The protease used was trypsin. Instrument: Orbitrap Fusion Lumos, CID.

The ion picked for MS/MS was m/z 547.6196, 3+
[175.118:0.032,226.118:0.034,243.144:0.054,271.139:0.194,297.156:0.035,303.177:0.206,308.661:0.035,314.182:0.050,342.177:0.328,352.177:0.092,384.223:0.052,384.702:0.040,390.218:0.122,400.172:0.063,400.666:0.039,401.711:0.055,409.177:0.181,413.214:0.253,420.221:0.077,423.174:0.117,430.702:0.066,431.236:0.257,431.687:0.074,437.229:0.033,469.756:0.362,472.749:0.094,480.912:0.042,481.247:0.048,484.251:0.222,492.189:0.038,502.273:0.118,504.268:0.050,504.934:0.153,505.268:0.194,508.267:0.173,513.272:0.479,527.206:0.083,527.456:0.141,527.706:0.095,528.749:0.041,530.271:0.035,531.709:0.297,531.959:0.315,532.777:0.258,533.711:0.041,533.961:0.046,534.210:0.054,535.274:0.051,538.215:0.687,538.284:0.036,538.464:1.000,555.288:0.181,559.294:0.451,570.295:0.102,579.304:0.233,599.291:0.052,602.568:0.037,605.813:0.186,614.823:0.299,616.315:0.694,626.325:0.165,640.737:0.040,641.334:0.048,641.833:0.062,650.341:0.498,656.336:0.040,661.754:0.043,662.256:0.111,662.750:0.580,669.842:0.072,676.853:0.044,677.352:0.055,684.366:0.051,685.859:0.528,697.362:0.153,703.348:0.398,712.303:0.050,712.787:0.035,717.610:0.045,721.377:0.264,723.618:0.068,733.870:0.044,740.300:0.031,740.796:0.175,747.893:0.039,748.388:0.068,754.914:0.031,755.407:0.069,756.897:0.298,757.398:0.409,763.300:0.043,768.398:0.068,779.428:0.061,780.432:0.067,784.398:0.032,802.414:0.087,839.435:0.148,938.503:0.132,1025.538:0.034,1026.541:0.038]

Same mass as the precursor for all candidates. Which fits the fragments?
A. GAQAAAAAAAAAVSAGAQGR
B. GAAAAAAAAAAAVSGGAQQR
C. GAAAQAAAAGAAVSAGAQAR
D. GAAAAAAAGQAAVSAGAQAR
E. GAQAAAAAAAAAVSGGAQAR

GAAAAAAAAAAAVSGGAQQR, labeled B. Matching b and y ions: 4 for A, 31 for B, 6 for C, 13 for D and 4 for E.

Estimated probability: 99%
Peak annotations: 175.118: y(1) +R | 303.177: y(2) +Q | 431.236: y(3) +Q | 502.273: y(4) +A | 559.294: y(5) +G | 616.315: y(6) +G | 308.661: y(6)^2 | 703.348: y(7) +S | 352.177: y(7)^2 | 802.414: y(8) +V | 401.711: y(8)^2 | 437.229: y(9)^2 +A | 472.749: y(10)^2 +A | 508.267: y(11)^2 +A | 579.304: y(13)^2 +AA | 614.823: y(14)^2 +A | 650.341: y(15)^2 +A | 685.859: y(16)^2 +A | 721.377: y(17)^2 +A | 756.897: y(18)^2 +A | 504.934: y(18)^3 | 271.139: b(4) | 342.177: b(5) +A | 413.214: b(6) +A | 484.251: b(7) +A | 555.288: b(8) +A | 626.325: b(9) +A | 697.362: b(10) +A | 768.398: b(11) +A | 839.435: b(12) +A | 938.503: b(13) +V | 1025.538: b(14) +S | 599.291: y(6)-17 | 784.398: y(8)-18 | 535.274: y(12)-17^2 | 570.295: y(13)-18^2 | 605.813: y(14)-18^2 | 641.334: y(15)-18^2 | 641.833: y(15)-17^2 | 676.853: y(16)-18^2 | 677.352: y(16)-17^2 | 747.893: y(18)-18^2 | 748.388: y(18)-17^2 | 243.144: a(4) | 314.182: a(5) | 505.268: y(18)^3 13C | 757.398: y(18)^2 13C | 1026.541: b(14) 13C